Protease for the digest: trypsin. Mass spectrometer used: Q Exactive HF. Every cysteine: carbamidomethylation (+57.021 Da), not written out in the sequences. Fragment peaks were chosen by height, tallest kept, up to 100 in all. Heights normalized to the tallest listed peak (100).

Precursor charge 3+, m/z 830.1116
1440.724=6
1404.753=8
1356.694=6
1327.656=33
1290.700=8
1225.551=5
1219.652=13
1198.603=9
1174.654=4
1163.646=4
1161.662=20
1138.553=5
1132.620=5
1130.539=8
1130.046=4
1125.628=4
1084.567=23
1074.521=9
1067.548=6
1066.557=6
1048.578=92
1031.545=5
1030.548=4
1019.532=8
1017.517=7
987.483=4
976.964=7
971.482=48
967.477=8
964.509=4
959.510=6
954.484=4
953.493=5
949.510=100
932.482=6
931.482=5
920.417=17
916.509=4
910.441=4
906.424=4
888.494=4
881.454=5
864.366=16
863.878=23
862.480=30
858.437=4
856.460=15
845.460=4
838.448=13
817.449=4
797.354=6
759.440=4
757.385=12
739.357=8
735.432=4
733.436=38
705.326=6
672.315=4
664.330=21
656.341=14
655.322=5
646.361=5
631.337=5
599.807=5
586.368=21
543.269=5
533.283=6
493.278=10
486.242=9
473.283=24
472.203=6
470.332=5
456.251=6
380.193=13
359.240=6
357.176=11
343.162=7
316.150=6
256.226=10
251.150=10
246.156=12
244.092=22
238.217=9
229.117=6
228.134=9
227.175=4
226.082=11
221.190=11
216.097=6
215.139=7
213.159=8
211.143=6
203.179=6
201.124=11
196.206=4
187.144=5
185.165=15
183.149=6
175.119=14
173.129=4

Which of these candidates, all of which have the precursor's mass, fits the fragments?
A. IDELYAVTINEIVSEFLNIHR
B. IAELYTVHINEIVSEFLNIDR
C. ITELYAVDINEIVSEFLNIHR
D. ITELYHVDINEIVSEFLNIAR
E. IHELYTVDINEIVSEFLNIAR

Option E. How many b and y ions match? 2 for A, 3 for B, 2 for C, 23 for D and 26 for E.

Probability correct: 0.99
Marked peaks: 173.129 internal TV-28, 175.119 y1, 185.165 internal IV-28, 201.124 internal TV, 213.159 internal IV, 216.097 internal NE-28, 226.082 internal NE-18, 228.134 internal IN, 229.117 internal DI, 244.092 internal NE, 246.156 y2, 251.150 b2, 316.150 internal TVD, 343.162 internal DIN, 357.176 internal INE, 359.240 y3, 380.193 b3, 472.203 internal DINE, 473.283 y4, 486.242 b8(2+), 493.278 b4, 586.368 y5, 599.807 b10(2+), 655.322 b11-18(2+), 656.341 b5, 664.330 b11(2+), 733.436 y6, 757.385 b6, 838.448 b7-18, 856.460 b7, 862.480 y7, 932.482 y8-17, 949.510 y8, 971.482 b8, 1031.545 y9-17, 1048.578 y9, 1066.557 b9-18, 1084.567 b9, 1161.662 y10, 1198.603 b10, 1290.700 y11, 1327.656 b11, 1404.753 y12, 1440.724 b12